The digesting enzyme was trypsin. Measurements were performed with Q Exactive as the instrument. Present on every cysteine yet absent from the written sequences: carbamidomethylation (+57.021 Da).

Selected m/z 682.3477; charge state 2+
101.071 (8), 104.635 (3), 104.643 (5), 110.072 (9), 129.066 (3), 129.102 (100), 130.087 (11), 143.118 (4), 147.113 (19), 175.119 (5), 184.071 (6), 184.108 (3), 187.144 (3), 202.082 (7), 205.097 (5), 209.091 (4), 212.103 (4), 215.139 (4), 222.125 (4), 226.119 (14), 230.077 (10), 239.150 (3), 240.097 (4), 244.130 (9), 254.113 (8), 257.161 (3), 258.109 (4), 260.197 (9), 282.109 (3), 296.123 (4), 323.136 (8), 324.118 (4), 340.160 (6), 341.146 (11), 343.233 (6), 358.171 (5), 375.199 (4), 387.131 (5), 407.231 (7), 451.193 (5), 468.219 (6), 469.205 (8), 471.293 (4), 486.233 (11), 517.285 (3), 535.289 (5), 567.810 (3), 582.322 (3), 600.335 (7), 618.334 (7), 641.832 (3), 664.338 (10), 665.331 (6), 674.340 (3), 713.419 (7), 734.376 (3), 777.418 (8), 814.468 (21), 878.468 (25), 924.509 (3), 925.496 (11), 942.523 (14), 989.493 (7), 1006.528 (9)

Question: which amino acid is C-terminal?
Lysine, i.e. K.

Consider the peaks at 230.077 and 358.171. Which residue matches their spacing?
The match is lysine (K): gap 128.094, residue mass 128.095.

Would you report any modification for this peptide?
Yes. The peptide carries the following: oxidation on M9.

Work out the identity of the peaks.
y1 +K 147.113
y2 +L 260.197
y3 +M(ox) 407.231
y4 +Q 535.289
y5 +E 664.338
y6 +I 777.418
y7 +T 878.468
y8 +Q 1006.528
y9²⁺ +K 567.810
b2 +ND 230.077
b3 +K 358.171
b4 +Q 486.233
y1-H2O 129.102
y1-NH3 130.087
y3-CH4SO 343.233
y4-CH4SO 471.293
y5-CH4SO 600.335
y6-CH4SO 713.419
y7-CH4SO 814.468
y8-CH4SO 942.523
y8-NH3 989.493
b3-H2O 340.160
b3-NH3 341.146
b4-H2O 468.219
b4-NH3 469.205
a2 202.082
immonium Q 101.071

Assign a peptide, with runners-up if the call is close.
NDKQTIEQM(ox)LK - 99%

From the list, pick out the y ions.
y1, y2, y3, y4, y5, y6, y7, y8 and y9.